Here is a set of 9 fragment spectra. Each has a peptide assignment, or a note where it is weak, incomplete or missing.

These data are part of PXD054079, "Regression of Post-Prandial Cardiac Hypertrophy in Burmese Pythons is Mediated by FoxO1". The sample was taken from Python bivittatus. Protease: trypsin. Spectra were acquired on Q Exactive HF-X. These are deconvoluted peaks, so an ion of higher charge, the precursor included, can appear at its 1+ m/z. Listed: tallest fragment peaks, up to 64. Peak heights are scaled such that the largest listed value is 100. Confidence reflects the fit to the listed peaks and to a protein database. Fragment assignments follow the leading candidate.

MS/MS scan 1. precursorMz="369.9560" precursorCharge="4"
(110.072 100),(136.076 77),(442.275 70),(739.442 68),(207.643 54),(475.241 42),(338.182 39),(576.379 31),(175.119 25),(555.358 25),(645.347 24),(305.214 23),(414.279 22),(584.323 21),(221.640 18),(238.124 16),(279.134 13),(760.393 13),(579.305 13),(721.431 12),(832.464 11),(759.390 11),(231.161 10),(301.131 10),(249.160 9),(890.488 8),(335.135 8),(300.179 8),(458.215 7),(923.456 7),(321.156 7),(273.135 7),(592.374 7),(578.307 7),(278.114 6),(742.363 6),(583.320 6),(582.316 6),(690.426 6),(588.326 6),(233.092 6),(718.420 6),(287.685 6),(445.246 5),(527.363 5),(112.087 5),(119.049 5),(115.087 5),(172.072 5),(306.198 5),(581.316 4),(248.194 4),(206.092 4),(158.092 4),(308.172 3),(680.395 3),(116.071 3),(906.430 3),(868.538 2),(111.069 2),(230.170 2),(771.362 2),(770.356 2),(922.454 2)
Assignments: y1 (175.119), y2 (338.182), y3 (475.241), y3(2+) (238.124), y4 (588.326), y5 (645.347), y6 (759.390), y7 (922.454), b1 (442.275), b1(2+) (221.640), b2 (555.358), b3 (718.420), b4 (832.464), b5(2+) (445.246), y1-17 (158.092), y2-17 (321.156), y3-17 (458.215), y6-17 (742.363), a1 (414.279), a2 (527.363), a3 (690.426), int. NG (172.072), int. HY-28 (273.135), int. YN (278.114), int. HY (301.131), int. GIH (308.172), int. YNG (335.135), imm. H (110.072), imm. R-17 (112.087), imm. Y (136.076), intact tag (305.214)
Candidate: (+304.21)-HLYNGIHYR
Confidence: 99%
Elemental formula: C62[13C]7H102N18[15N]2O16
Theoretical neutral mass: 1475.7958 Da
Intensity explained: 63%
From protein: NAD(P)H oxidoreductase RTN4IP1, mitochondrial (RTN4IP1, A0A9F2NHS3)
Residues whose order the peaks leave open: none

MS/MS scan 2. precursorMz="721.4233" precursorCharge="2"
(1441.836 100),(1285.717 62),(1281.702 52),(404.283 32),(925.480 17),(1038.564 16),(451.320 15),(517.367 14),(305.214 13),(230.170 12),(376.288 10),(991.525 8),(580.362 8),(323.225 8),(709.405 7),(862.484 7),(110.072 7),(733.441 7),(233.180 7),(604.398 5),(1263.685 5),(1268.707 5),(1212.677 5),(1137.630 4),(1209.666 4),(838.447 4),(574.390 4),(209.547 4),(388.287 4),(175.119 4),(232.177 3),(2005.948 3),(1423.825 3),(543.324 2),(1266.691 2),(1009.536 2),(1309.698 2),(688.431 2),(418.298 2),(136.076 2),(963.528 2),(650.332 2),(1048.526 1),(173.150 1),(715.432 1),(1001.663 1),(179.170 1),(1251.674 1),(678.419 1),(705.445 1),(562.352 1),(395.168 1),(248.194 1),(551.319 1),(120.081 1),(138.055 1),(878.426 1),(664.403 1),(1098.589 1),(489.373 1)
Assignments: y1 (451.320), y2 (580.362), y3 (709.405), y4 (838.447), y5 (925.480), y6 (1038.564), b1 (404.283), b2 (517.367), b3 (604.398), b4 (733.441), b5 (862.484), b6 (991.525), y2-18 (562.352), b4-18 (715.432), a1 (376.288), a2 (489.373), a4 (705.445), a6 (963.528), parent (1441.836), intact tag (305.214)
Candidate: (+304.21)-VLSEEEK(+304.21)
Confidence: 50%
Not ruled out: (+304.21)-VISEEEK(+304.21) - 50%

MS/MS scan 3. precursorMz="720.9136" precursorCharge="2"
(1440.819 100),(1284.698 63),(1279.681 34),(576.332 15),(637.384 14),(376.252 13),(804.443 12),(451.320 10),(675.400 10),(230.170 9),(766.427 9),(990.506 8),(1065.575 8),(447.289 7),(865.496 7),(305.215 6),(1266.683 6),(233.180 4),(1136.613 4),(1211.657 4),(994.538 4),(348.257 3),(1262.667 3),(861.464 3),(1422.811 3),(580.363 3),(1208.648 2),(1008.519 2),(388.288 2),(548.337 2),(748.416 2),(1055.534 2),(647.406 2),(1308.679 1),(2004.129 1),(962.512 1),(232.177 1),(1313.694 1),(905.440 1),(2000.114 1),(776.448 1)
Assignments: y1 (451.320), y2 (580.363), y3 (637.384), y4 (766.427), y5 (865.496), y6 (994.538), y7 (1065.575), b1 (376.252), b2 (447.289), b3 (576.332), b4 (675.400), b5 (804.443), b6 (861.464), b7 (990.506), y4-18 (748.416), a1 (348.257), a3 (548.337), a4 (647.406), a5 (776.448), a7 (962.512), parent (1440.819), intact tag (305.215)
Candidate: (+304.21)-AAEVEGEK(+304.21)
Confidence: 99%
Elemental formula: C50[13C]14H107N11[15N]4O21
Theoretical neutral mass: 1439.8117 Da
Intensity explained: 62%
From protein: Mitochondrial proton/calcium exchanger protein-like (LOC103055850, A0A9F5MYE3)
Residues whose order the peaks leave open: none

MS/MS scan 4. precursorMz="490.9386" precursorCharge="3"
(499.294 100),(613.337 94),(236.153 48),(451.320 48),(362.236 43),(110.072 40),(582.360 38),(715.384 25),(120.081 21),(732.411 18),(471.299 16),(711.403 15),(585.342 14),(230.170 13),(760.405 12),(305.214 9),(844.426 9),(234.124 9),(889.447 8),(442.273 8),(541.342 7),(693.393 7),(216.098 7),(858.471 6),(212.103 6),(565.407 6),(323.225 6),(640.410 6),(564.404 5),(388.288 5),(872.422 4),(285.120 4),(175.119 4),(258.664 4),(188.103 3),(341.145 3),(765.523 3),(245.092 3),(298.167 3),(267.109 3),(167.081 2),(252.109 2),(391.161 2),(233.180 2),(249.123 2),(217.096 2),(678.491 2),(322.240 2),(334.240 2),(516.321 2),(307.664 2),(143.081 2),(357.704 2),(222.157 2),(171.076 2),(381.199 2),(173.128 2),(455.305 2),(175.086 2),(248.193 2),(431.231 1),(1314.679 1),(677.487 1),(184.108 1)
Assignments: y1 (451.320), y2 (582.360), y3 (711.403), y4 (858.471), b1 (362.236), b2 (499.294), b3 (613.337), b4 (760.405), b5 (889.447), y3-18 (693.393), b3-18(2+) (298.167), b5-17 (872.422), a1 (334.240), a2 (471.299), a3 (585.342), a4 (732.411), int. HN (252.109), int. NFE (391.161), imm. H (110.072), imm. F (120.081), intact tag (305.214)
Candidate: (+304.21)-GHNFEMK(+304.21)
Confidence: 99%
Elemental formula: C53[13C]14H105N13[15N]4O17S
Theoretical neutral mass: 1469.7946 Da
Intensity explained: 69%
From protein: Nebulin-related-anchoring protein-like (LOC103055167, A0A9F2RCD1)
Residues whose order the peaks leave open: none

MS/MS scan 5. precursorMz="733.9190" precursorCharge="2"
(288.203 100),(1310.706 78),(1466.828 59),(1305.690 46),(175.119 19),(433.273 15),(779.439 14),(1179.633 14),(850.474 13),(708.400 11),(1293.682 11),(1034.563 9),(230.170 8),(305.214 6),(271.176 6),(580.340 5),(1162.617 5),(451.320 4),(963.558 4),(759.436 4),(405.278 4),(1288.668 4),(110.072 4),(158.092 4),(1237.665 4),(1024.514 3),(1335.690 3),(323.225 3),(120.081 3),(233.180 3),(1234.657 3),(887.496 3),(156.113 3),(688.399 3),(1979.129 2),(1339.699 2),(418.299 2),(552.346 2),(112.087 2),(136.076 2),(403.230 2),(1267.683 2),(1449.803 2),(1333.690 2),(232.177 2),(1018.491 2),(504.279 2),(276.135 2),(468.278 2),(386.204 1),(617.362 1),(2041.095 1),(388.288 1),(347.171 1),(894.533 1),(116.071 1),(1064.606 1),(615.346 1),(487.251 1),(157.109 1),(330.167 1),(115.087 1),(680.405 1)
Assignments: y1 (175.119), y2 (288.203), y3 (403.230), y4 (504.279), y5 (617.362), y6 (688.399), y7 (759.436), y8 (887.496), y9 (1034.563), b1 (433.273), b2 (580.340), b3 (708.400), b4 (779.439), b5 (850.474), b6 (963.558), b7 (1064.606), b8 (1179.633), y1-18 (157.109), y1-17 (158.092), y2-17 (271.176), y3-17 (386.204), y4-17 (487.251), b8-17 (1162.617), a1 (405.278), a2 (552.346), a3 (680.405), parent (1466.828), int. FQ (276.135), int. LTD (330.167), int. FQA (347.171), imm. R-17 (112.087), imm. F (120.081), intact tag (305.214)
Candidate: (+304.21)-QFQAALTDLR
Confidence: 99%
Elemental formula: C59[13C]7H108N16[15N]2O19
Theoretical neutral mass: 1465.8214 Da
Intensity explained: 61%
From protein: Protein TANC1 (TANC1, A0A9F2MX65)
Residues whose order the peaks leave open: none

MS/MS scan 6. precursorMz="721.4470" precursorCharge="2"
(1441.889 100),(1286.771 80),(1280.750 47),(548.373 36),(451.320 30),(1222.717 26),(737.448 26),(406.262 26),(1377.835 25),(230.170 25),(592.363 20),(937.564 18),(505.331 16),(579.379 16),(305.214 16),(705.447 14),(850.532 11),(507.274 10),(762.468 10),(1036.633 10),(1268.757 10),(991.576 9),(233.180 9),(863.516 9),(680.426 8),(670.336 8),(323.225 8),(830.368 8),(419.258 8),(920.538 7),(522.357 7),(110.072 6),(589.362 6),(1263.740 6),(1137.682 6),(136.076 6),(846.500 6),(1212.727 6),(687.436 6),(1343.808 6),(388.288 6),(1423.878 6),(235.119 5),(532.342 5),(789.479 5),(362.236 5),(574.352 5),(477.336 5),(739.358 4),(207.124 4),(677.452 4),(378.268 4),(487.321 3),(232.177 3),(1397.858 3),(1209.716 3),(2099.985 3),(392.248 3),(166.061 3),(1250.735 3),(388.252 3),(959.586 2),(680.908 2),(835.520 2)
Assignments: y1 (451.320), y2 (522.357), y3 (579.379), y4 (680.426), y5 (737.448), y6 (850.532), y7 (937.564), y8 (1036.633), b1 (406.262), b2 (505.331), b3 (592.363), b4 (705.447), b5 (762.468), b6 (863.516), b7 (920.538), b8 (991.576), b2-18 (487.321), b3-18 (574.352), b4-18 (687.436), a1 (378.268), a2 (477.336), a4 (677.452), a6 (835.520), parent (1441.889), intact tag (305.214)
Candidate: (+304.21)-TVSLGTGAK(+304.21)
Confidence: 99%
Elemental formula: C51[13C]14H114N12[15N]4O19
Theoretical neutral mass: 1440.8797 Da
Intensity explained: 48%
From protein: Nucleophosmin (NPM1, A0A9F2WFV9)
Residues whose order the peaks leave open: none

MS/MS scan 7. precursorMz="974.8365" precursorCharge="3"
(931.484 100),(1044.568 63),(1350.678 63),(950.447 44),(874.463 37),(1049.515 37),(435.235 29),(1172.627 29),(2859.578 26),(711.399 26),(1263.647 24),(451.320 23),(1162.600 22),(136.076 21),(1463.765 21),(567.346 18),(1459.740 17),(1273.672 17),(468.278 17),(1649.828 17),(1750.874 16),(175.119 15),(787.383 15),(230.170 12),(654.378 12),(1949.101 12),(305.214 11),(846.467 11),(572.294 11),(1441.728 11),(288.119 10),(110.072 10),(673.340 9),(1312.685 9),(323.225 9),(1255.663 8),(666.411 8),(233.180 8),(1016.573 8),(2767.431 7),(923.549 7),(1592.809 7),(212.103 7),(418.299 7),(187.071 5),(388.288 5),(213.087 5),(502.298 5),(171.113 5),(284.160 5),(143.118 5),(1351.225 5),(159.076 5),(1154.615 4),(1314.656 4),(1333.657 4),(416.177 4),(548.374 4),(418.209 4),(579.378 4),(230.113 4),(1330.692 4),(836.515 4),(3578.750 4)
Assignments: y1 (175.119), y3 (435.235), y4 (572.294), y5 (673.340), y6 (787.383), y7 (950.447), y8 (1049.515), y9 (1162.600), y10 (1263.647), y11 (1350.678), y12 (1463.765), y13 (1592.809), y14 (1649.828), y15 (1750.874), b1 (468.278), b2 (567.346), b3 (654.378), b4 (711.399), b5 (874.463), b6 (931.484), b7 (1044.568), b8 (1172.627), b9 (1273.672), b10 (1330.692), b11 (1459.740), y3-17 (418.209), y11-17 (1333.657), b8-18 (1154.615), b9-18 (1255.663), b10-18 (1312.685), b11-18 (1441.728), a5 (846.467), a7 (1016.573), int. GL-28 (143.118), int. TG (159.076), int. GL (171.113), int. GE (187.071), int. QT-18 (212.103), int. QT (230.113), int. TGE (288.119), int. QTGE (416.177), imm. H (110.072), imm. Y (136.076), intact tag (305.214)
Candidate: (+304.21)-YVSGYGLQTGEISTLVYNTHPYR
Confidence: 99%
Elemental formula: C127[13C]7H201N31[15N]2O40
Theoretical neutral mass: 2921.4884 Da
Intensity explained: 83%
From protein: GPI transamidase component PIG-T (PIGT, A0A9F2R8F1)
Residues whose order the peaks leave open: P21-Y22

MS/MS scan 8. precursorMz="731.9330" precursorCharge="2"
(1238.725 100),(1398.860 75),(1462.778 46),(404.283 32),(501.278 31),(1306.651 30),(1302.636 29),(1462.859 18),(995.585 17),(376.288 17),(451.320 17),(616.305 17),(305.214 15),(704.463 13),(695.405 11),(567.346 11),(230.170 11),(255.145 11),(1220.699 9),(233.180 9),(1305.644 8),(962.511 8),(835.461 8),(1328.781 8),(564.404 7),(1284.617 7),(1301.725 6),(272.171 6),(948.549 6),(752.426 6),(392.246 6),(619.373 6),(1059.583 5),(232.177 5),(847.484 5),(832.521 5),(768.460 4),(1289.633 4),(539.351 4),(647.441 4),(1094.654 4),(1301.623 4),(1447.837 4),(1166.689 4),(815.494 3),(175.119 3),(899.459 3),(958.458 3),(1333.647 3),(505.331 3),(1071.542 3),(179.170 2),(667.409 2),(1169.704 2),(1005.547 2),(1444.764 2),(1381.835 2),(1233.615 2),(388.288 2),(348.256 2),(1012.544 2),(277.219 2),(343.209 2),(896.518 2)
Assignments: y1 (451.320), y2 (564.404), y4 (768.460), y5 (896.518), y6 (1059.583), b1 (404.283), b2 (567.346), b3 (695.405), b4 (752.426), b5 (899.459), b6 (1012.544), y3-64 (647.441), y4-64 (704.463), y5-64 (832.521), y6-64 (995.585), b5-64 (835.461), b6-64 (948.549), a1 (376.288), a2 (539.351), a3 (667.409), parent (1462.859), intact tag (305.214)
Candidate: (+304.21)-VYQGM(+15.99)LK(+304.21)
Confidence: 99%
Elemental formula: C54[13C]14H113N11[15N]4O17S
Theoretical neutral mass: 1461.8511 Da
Intensity explained: 30%
From protein: Elongation factor G, mitochondrial (GFM1, A0A9F2W9A9)
Residues whose order the peaks leave open: none

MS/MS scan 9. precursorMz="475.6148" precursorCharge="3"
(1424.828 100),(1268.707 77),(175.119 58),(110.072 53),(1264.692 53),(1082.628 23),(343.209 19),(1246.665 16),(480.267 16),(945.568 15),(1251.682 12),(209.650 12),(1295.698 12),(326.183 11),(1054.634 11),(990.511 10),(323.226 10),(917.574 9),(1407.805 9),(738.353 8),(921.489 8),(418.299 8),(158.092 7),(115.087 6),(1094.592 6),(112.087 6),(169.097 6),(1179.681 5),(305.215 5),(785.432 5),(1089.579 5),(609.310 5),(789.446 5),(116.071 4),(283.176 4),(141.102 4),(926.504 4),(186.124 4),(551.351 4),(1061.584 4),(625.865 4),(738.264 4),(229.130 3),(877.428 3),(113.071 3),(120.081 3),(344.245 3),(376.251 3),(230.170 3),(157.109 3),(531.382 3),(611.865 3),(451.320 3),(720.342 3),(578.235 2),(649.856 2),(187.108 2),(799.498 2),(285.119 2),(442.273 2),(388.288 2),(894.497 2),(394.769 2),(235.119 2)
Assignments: y1 (175.119), y3 (343.209), y4 (480.267), y5 (609.310), y6 (738.353), b1 (418.299), b2 (531.382), b3(2+) (344.245), b5 (945.568), b6 (1082.628), b7 (1179.681), b8(2+) (625.865), y1-18 (157.109), y1-17 (158.092), y2-17 (229.130), y3-17 (326.183), y6-18 (720.342), y7-17 (877.428), y8-17 (990.511), b4-17 (799.498), a5 (917.574), a6 (1054.634), parent (1424.828), imm. H (110.072), imm. R-17 (112.087), intact tag (305.215)
Candidate: (+304.21)-LLREEHPAR
Confidence: 99%
Elemental formula: C56[13C]7H106N18[15N]2O17
Theoretical neutral mass: 1423.8220 Da
Intensity explained: 56%
From protein: Plectin isoform X1 (LOC103048428, A0A9F3QTW4)
Residues whose order the peaks leave open: none